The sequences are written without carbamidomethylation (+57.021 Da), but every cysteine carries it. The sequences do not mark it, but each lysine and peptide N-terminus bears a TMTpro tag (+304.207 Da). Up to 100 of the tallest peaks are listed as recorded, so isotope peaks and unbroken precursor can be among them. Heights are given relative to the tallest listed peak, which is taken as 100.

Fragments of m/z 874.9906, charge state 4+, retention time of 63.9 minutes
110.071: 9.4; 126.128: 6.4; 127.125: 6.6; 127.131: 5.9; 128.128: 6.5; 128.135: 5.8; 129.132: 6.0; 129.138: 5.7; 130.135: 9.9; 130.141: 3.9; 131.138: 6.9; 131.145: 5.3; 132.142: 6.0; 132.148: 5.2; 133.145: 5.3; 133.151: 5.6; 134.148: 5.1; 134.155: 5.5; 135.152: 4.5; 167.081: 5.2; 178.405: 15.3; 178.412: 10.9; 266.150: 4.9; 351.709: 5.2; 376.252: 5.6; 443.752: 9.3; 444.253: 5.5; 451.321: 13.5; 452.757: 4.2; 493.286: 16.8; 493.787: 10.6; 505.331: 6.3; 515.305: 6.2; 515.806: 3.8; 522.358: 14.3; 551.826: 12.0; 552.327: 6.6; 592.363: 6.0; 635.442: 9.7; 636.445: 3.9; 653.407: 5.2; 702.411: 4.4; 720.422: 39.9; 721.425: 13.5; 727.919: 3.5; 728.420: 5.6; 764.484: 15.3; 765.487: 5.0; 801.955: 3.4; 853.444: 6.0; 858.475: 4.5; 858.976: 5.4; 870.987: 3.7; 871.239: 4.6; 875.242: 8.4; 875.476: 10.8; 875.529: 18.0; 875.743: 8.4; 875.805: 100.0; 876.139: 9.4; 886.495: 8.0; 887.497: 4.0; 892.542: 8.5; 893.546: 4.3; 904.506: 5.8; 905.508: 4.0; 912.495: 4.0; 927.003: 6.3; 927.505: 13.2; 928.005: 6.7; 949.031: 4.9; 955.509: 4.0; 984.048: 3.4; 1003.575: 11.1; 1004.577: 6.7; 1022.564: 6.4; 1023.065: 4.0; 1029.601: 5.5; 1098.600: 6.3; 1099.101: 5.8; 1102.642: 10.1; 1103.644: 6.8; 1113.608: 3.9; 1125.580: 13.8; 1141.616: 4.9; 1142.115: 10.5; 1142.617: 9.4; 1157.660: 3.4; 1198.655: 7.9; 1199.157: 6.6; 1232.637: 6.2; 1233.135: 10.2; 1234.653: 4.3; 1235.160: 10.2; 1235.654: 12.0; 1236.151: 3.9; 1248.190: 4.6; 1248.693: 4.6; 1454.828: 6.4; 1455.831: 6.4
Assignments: y1+ +K (451.32), y2+ +A (522.36), y3+ +L (635.44), y4+ +E (764.48), y5+ +Q (892.54), y6+ +H (1029.60), y6++ (515.31), y7+ +Q (1157.66), y10+ +PTV (1454.83), y10++ (727.92), y12++ +NF (858.48), y13++ +H (927.00), y18++ (1141.62), b2+ +SL (505.33), b3+ +S (592.36), b4+ +Q (720.42), b6+ +PS (904.51), b7+ +V (1003.58), b8+ +V (1102.64), b4-H2O+ (702.41), b6-H2O+ (886.50), H immonium (110.07), reporter (126.13), reporter (127.13), reporter (127.13), reporter (128.13), reporter (128.14), reporter (129.13), reporter (129.14), reporter (130.14), reporter (130.14), reporter (131.14), reporter (131.15), reporter (132.14), reporter (132.15), reporter (133.15), reporter (133.15), reporter (134.15), reporter (134.16), reporter (135.15), y6++ iso1 (515.81), y3+ iso1 (636.45), b4+ iso1 (721.43), y10++ iso1 (728.42), y4+ iso1 (765.49), y12++ iso1 (858.98), b6-H2O+ iso1 (887.50), y5+ iso1 (893.55), b6+ iso1 (905.51), y13++ iso1 (927.51), y13++ iso2 (928.01), b7+ iso1 (1004.58), b8+ iso1 (1103.64), y18++ iso1 (1142.12), y18++ iso2 (1142.62), y10+ iso1 (1455.83)
First choice: SLSQPSVVLSGTAIHNFPTVQHQELAK
Estimated confidence: 99%
Calculated monoisotopic mass: 3495.9335 Da; Cleavages seen: 17 of 26; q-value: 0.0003; From protein: Protein PRRC2C (PRRC2C, Q9Y520); Location: 2477-2503; Species: Homo sapiens; Observed mass: 3495.933 Da; Cleavage: one end was not made by the enzyme; Residues the ladder does not order: S1-L2, P5-S6, S10-I14, N16-F17, P18-V20

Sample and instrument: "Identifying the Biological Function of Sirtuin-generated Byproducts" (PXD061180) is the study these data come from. Organism(s): Homo sapiens. Sample details: strain: HCT116; material: cell lysate; extract: soluble fraction after 48-58 °C heat gradient; multiplexed treatments: water control, O-acetyl-ADP-ribose, ADP-ribose, nicotinamide, NAD, AMP (1 mM each). enzyme=trypsin. Mass spectrometer Orbitrap Fusion Lumos, fragmentation HCD.